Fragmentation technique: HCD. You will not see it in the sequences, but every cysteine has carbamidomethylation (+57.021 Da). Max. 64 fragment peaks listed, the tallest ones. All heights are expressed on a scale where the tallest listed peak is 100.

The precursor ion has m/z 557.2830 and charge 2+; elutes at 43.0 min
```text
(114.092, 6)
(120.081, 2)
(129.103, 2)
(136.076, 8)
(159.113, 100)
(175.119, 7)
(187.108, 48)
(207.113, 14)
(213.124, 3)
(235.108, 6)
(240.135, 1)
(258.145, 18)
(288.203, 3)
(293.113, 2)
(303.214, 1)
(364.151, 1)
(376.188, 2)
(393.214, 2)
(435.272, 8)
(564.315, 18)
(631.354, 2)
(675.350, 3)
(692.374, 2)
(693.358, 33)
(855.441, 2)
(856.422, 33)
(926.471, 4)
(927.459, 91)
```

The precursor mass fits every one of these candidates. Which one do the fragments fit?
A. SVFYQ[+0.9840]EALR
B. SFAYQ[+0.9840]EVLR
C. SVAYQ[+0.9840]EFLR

C.

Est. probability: 99%
Annotated peaks: imm. F at 120.081 | imm. Y at 136.076 | a2 at 159.113 | y1 at 175.119 | b2 at 187.108 | internal-AY-CO at 207.113 | internal-AY at 235.108 | b3-H2O at 240.135 | b3 at 258.145 | y2 at 288.203 | internal-YQ[+0.9840] at 293.113 | internal-AYQ[+0.9840] at 364.151 | y3 at 435.272 | y4 at 564.315 | y5-H2O at 675.350 | y5 at 693.358 | y6 at 856.422 | y7 at 927.459